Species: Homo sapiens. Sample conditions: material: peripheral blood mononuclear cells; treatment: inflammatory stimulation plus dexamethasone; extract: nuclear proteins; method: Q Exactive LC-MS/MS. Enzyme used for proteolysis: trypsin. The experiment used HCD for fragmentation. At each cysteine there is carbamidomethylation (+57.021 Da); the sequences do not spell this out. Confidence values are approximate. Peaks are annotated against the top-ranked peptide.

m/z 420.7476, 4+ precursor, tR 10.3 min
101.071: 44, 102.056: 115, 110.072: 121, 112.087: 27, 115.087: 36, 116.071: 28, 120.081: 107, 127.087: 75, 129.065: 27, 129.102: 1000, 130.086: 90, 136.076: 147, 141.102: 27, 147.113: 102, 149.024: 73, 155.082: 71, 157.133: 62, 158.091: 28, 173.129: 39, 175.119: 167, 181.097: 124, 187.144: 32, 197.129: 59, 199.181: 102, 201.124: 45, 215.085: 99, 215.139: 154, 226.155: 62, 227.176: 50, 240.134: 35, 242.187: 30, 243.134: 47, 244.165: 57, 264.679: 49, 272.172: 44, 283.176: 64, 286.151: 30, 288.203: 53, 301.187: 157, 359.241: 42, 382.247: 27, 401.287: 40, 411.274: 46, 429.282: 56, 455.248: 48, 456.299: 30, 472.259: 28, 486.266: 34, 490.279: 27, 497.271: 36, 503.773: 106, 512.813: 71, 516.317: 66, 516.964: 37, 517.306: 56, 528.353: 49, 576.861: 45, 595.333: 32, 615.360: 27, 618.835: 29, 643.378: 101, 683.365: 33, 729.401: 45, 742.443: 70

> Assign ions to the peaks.
147.113 → y1 +K
244.165 → y2 +P
301.187 → y3 +G
429.282 → y4 +K
528.353 → y5 +V
264.679 → y5 2+
643.378 → y6 +D
742.443 → y7 +V
512.813 → y10 2+ +GPK
576.861 → y11 2+ +K
243.134 → b2 +LE
129.102 → y1-H2O
130.086 → y1-NH3
226.155 → y2-H2O
283.176 → y3-H2O
411.274 → y4-H2O
215.139 → a2
382.247 → internal GPKV
102.056 → imm E

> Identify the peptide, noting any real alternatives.
LEGDLKGPKVDVKGPK, almost certain